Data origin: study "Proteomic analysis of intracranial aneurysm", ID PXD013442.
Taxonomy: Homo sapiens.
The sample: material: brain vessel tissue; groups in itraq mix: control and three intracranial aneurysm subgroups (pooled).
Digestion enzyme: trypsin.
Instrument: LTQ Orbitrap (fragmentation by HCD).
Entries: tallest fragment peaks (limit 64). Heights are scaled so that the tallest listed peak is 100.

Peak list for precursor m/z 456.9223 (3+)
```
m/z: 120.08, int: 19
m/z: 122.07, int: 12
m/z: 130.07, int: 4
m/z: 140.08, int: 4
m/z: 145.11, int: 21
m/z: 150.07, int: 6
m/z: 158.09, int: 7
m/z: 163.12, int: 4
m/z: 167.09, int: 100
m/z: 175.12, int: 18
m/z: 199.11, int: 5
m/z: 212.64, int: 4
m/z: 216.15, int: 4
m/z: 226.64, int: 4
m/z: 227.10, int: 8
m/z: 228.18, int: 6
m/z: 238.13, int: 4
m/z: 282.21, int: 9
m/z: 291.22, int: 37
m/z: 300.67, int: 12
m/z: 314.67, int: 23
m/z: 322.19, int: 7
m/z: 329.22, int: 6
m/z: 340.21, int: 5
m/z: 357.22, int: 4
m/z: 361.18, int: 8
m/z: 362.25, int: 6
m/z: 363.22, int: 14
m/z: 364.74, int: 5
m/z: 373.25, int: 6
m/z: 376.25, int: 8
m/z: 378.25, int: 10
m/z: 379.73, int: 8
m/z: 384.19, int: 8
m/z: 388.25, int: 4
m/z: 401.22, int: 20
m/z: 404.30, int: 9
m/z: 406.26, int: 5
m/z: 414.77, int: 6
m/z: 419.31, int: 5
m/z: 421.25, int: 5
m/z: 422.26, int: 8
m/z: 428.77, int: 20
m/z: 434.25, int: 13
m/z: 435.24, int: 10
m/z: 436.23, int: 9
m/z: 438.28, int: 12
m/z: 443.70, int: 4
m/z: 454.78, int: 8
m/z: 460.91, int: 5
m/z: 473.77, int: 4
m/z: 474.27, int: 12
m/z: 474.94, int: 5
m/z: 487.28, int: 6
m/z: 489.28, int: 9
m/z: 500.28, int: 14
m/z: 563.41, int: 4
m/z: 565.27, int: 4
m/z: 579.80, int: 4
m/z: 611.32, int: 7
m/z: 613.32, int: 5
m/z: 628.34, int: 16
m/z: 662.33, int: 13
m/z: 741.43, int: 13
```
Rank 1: [+144.1021]-AFAH[+57.0215]LQVPER
Posterior probability: 0.75
Alternative assignments: another sequence or form, probability 0.25
Precursor neutral mass: 1367.745 Da
Fragment annotation: 120.08 = F immonium; 145.11 = intact tag; 158.09 = y1-NH3; 175.12 = y1; 216.15 = b1; 314.67 = b4^2; 363.22 = b2; 384.19 = y3-NH3; 401.22 = y3; 406.26 = a3; 434.25 = b3; 435.24 = b6^2; 436.23 = int(H[+57.0215]LQ); 500.28 = y4; 628.34 = b4; 741.43 = b5